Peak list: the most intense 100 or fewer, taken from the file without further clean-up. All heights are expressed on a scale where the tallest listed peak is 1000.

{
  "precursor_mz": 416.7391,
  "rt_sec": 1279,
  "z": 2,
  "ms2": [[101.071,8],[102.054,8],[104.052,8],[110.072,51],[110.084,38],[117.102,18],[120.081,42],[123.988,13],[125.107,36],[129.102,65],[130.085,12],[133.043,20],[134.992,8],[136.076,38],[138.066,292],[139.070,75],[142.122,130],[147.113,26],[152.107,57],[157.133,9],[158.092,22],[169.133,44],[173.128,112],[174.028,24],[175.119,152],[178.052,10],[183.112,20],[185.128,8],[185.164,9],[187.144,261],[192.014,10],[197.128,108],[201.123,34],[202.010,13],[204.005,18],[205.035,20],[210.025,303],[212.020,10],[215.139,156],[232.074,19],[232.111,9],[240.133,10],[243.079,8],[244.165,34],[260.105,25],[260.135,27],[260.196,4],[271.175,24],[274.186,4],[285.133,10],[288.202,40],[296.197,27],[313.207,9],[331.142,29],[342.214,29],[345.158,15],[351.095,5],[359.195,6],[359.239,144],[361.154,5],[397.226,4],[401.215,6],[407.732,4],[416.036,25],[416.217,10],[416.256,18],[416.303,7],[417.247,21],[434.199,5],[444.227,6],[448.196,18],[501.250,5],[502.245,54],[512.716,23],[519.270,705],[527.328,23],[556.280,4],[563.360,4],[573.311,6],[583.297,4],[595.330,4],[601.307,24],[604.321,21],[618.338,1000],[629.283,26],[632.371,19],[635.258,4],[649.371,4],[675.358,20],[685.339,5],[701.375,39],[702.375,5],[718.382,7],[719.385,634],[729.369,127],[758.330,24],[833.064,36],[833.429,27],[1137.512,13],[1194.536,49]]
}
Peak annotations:
y1 175.119
y2 288.202
y3 359.239
y4 519.270
y4 2+ 260.135
y5 618.338
y6 719.385
b2 215.139
y1-NH3 158.092
y2-NH3 271.175
y3-NH3 342.214
y4-NH3 502.245
y5-NH3 601.307
y6-H2O 701.375
b2-H2O 197.128
b3-H2O 296.197
a2 187.144
precursor-H2O 2+ 407.732
int AL-CO 157.133
int TV-CO 173.128
int TV-H2O 183.112
int AL 185.128
int TV 201.123
int C[+57.0215]A 232.074
int VC[+57.0215]-CO 232.111
int VC[+57.0215] 260.105
int VC[+57.0215]A 331.142
int C[+57.0215]AL 345.158
int TVC[+57.0215] 361.154
int VC[+57.0215]AL 444.227
imm C(cam) 133.043
y6-H2O iso1 702.375
Rank 1: LTVC[+57.0215]ALR
Confidence: 99%
Modifications: carbamidomethylation on C4 | Elemental formula: C35H65N11O10S | Error: -0.0 ppm | Cleavages seen: 6 of 6 | Protein: Eukaryotic ribosomal protein L18, putative (ACA1_326820, L8HM38) | Location: 97-103 | Taxon: Acanthamoeba castellanii | Stretches of unproven order: none

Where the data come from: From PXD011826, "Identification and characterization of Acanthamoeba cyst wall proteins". Sample from Acanthamoeba castellanii str. Neff. Recorded for this sample: strain: Neff; material: purified mature cyst walls. Proteins were digested with trypsin.